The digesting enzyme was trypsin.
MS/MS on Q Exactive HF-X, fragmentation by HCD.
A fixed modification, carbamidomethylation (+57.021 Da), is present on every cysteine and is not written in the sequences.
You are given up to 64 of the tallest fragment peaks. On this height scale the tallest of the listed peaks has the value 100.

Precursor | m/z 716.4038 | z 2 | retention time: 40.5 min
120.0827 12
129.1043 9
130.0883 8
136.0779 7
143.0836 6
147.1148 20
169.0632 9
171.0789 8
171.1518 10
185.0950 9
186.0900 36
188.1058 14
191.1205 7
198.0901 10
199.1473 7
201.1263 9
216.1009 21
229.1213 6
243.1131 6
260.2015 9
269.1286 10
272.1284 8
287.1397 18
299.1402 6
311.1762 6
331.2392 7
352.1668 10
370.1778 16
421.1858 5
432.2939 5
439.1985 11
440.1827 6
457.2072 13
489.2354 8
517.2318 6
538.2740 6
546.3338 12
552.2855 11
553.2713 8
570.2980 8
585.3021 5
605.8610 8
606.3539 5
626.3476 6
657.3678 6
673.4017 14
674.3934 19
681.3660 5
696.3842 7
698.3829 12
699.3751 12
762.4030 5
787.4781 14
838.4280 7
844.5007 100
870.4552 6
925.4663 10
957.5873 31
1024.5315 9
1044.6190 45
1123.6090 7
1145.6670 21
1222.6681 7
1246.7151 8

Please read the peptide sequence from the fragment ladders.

Precursor m/z 716.4038 at 2+ works out to 1430.793 Da neutral mass.

Stepping through the y ions from the C-terminus, beginning from water plus a proton (19.018):
y1 147.1148: +128.0970 = K
y2 260.2015: +113.0867 = L/I
y3 331.2392: +71.0377 = A
y5 546.3338: +215.0946 = possibly N + T, or Q + S (order not shown)
y6 674.3934: +128.0596 = Q
y7 787.4781: +113.0847 = L/I
y8 844.5007: +57.0226 = G
y9 957.5873: +113.0866 = L/I
y10 1044.6190: +87.0317 = S
y11 1145.6670: +101.0480 = T
y12 1246.7151: +101.0481 = T
From: last y ion; to: whole peptide (MH+); difference: 185.09 = possibly A + N, or G + Q (order not shown)

From a start of one proton (1.007), the b ions read from the N-terminal end:
b2 186.0900: +185.0827 = possibly A + N, or G + Q (order not shown)
b3 287.1397: +101.0497 = T

Reading, N- to C-terminus: <185.0827>TTSLGLQ<215.0946>ALK (unresolved stretches are given as masses). I and L are not distinguished.

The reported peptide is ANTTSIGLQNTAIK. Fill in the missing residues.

185.0827 Da is AN, whose residues add up to 185.080.
215.0946 Da is NT, whose residues add up to 215.091.
Total: 1430.773 Da calculated, 1430.793 Da from the precursor.

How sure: 99%
What each peak is: 129.1043 y1-H2O, 130.0883 y1-NH3, 147.1148 y1, 169.0632 b2-NH3, 186.0900 b2, 188.1058 internal-NT-CO, 198.0901 internal-NT-H2O, 201.1263 internal-SI, 216.1009 internal-NT, 243.1131 internal-QN, 260.2015 y2, 269.1286 b3-H2O, 287.1397 b3, 331.2392 y3, 370.1778 b4-H2O, 457.2072 b5-H2O, 546.3338 y5, 570.2980 b6-H2O, 657.3678 y6-NH3, 674.3934 y6, 787.4781 y7, 844.5007 y8, 957.5873 y9, 1044.6190 y10, 1145.6670 y11, 1246.7151 y12